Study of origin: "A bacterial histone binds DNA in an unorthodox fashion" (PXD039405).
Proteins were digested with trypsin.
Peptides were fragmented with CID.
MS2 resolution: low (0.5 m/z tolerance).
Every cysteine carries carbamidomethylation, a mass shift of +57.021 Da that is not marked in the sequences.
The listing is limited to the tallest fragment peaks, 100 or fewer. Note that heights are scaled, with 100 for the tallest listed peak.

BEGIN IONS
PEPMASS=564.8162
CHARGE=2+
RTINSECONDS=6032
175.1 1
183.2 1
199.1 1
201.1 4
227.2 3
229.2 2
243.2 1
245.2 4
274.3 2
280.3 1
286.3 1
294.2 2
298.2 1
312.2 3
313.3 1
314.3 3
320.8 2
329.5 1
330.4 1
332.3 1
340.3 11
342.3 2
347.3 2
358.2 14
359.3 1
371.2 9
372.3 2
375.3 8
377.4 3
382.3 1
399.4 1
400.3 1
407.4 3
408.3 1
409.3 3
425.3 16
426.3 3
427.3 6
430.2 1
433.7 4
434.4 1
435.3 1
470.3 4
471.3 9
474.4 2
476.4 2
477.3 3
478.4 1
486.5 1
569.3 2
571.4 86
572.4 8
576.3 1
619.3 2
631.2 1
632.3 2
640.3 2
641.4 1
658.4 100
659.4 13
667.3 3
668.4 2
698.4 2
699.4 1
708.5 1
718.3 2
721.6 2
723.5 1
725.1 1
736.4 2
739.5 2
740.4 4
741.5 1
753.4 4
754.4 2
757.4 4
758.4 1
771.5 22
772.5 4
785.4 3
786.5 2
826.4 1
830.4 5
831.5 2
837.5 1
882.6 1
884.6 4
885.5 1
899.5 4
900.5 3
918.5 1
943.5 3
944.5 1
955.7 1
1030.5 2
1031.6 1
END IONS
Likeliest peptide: EDLLSPVTVR
Match confidence: near certain, 99%
PTMs: none
Chemical formula: C49H85N13O17
Calculated mass: 1127.6186 Da
Precursor mass error: -0.7 ppm
Intensity explained: 63%
Cleavages seen: 6 of 9
Protein's organism: Bdellovibrio bacteriovorus
Neutral mass: 1127.618 Da
Residues the ladder does not order: E1-D2, T8-R10
Assigned peaks: b2-H2O+ = 227.2, b2+ = 245.2, b3-H2O+ = 340.3, b3+ = 358.2, b3+ isotope = 359.3, y3+ = 375.3, b4+ = 471.3, y4+ = 474.4, y5+ = 571.4, y5+ isotope = 572.4, y6+ = 658.4, y6+ isotope = 659.4, b7-H2O+ = 736.4, y7-H2O+ = 753.4, y7+ = 771.5, y7+ isotope = 772.5, y8+ = 884.6, y8+ isotope = 885.5